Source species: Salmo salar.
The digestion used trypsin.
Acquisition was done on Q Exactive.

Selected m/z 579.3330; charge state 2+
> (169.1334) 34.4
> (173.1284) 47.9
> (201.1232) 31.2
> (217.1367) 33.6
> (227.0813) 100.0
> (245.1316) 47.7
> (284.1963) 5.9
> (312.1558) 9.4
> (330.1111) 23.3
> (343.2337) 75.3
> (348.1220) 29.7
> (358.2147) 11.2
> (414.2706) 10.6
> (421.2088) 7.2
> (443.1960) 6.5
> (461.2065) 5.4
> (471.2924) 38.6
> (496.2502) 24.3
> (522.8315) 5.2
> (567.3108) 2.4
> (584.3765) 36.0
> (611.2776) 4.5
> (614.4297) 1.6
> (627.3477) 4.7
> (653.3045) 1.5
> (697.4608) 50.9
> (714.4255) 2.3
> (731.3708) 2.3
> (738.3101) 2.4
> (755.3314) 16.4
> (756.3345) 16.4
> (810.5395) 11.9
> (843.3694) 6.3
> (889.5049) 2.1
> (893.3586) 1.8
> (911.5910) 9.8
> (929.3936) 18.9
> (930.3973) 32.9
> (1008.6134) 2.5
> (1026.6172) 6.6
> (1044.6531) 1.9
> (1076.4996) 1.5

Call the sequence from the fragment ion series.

Precursor m/z = 579.3330, charge = 2+, neutral mass = 1156.651 Da.

Series: y; read from: C-terminus; start: water plus a proton (19.018):
y? 343.2337: +324.2159 = a stretch that the mass alone does not identify
y? 414.2706: +71.0369 = A
y? 471.2924: +57.0218 = G
y? 584.3765: +113.0841 = L/I
y? 697.4608: +113.0843 = L/I
y? 810.5395: +113.0787 = L/I
y? 911.5910: +101.0515 = T
y? 1026.6172: +115.0262 = tentatively D
Beyond the last y ion, up to the whole peptide (MH+): 131.04 = M

The b ladder begins at 1.007 (a proton) and is read from the N-terminus:
b? 348.1220: +347.1147 = a stretch that the mass alone does not identify
b? 461.2065: +113.0845 = L/I

These steps get as far as M<gap 115.0262>TLLLGA<gap 324.2159>, leaving the gaps open. Any L could be I.

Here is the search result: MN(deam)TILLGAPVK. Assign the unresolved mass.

N(deam) weighs 115.027, for the gap of 115.0262.
PVK weighs 324.216, for the gap of 324.2159.
Peptide mass: 1156.653 Da (calculated).

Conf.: 0.99
Fragment assignments:
int(LLG) 284.1963
b3-H2O 330.1111
y3 343.2337
b3 348.1220
y4 414.2706
b4-H2O 443.1960
b4 461.2065
y5 471.2924
y6 584.3765
y7 697.4608
y8 810.5395
y9 911.5910
y10-H2O 1008.6134
y10 1026.6172